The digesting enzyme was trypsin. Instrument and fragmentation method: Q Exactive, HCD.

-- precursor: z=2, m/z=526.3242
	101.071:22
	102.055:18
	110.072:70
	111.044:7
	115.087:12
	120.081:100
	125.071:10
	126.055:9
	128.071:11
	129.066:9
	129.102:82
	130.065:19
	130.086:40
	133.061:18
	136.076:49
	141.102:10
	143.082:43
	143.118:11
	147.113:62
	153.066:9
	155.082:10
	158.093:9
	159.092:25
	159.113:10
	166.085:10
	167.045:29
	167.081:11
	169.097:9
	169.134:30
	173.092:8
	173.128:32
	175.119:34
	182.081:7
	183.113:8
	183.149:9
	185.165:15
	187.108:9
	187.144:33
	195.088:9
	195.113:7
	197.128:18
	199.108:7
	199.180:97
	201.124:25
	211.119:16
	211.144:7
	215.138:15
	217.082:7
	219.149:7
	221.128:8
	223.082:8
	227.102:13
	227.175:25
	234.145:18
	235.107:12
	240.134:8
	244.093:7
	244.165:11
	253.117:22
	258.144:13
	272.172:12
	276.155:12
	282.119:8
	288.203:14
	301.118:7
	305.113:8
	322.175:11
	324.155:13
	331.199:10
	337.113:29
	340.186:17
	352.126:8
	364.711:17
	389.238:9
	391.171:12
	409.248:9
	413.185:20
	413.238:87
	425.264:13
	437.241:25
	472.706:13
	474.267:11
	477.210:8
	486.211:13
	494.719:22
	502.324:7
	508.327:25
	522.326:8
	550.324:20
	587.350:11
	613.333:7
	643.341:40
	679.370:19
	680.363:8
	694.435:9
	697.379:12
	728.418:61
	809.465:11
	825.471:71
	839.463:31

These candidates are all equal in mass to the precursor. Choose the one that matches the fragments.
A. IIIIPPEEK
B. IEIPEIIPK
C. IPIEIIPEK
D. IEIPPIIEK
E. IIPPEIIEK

(E)
The b and y ions that match come to 5 for A, 2 for B, 5 for C, 5 for D and 10 for E.

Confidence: high, 99%
Interpreted peaks: 102.055: imm(E), 129.102: y1-H2O, 130.086: y1-NH3, 147.113: y1, 199.180: a2, 227.175: b2, 258.144: y2-H2O, 276.155: y2, 322.175: internal PEI-H2O, 324.155: internal PPE, 340.186: internal PEI, 364.711: y6++, 389.238: y3, 413.238: y7++, 437.241: internal IPPE, 502.324: y4, 522.326: a5, 550.324: b5, 679.370: internal PPEIIE, 728.418: y6, 825.471: y7